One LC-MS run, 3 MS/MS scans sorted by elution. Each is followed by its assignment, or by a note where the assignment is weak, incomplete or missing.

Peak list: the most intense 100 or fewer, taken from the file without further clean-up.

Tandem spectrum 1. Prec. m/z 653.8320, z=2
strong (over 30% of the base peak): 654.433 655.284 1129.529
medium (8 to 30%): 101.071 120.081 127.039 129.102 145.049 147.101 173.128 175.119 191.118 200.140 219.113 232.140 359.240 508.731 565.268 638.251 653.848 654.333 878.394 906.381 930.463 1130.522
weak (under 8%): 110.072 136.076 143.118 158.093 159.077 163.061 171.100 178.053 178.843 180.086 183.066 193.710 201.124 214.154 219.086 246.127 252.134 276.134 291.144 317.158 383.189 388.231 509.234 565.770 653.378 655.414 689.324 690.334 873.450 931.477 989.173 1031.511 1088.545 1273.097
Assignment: unassigned

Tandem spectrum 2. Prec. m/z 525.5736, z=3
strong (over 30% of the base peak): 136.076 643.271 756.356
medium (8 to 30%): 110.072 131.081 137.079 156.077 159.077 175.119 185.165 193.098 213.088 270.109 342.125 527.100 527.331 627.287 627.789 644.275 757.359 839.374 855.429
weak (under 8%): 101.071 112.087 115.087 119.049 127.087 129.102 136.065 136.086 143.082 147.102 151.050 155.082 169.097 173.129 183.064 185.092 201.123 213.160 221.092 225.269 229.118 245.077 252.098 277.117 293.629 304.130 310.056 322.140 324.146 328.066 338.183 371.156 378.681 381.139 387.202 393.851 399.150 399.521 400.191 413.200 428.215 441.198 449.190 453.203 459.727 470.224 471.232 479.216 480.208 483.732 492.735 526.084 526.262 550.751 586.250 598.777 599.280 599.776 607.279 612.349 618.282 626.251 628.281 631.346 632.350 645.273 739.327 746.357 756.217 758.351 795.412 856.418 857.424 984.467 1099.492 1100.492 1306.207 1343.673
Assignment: not identified

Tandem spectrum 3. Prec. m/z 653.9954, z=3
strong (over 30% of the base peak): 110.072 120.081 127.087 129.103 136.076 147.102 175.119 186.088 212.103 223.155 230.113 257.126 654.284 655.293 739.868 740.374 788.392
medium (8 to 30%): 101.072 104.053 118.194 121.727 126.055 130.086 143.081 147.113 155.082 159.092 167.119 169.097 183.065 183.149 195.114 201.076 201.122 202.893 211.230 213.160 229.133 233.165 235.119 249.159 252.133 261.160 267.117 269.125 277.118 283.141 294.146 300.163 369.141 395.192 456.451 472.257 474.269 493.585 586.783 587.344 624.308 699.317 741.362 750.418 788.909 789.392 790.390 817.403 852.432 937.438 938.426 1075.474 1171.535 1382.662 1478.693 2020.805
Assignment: GGAAAGPPPLPHPTDFSTNR
Probability correct: 0.90
Close rivals: none
Molecular formula: C86H130N26O27
Fragment annotation: 175.119 [y1 +R], 624.308 [y5], 937.438 [y8 +PTD], 1171.535 [y10 +PH], 739.868 [y13 2+ +PPL], 788.392 [y14 2+ +P], 852.432 [y16 2+ +AG], 186.088 [b3 +GGA], 257.126 [b4 +A], 252.133 [internal-GPP], 110.072 [imm(H)], 120.081 [imm(F)], 740.374 [y13 2+ M+1]

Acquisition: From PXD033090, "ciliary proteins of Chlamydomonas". The sample was taken from Chlamydomonas reinhardtii. Sample details: strain: 21gr (CC-1690, mt+); genotype: wild type; material: cilia. Digestion protease: trypsin. The spectra come from Q Exactive HF, and fragmentation was by HCD.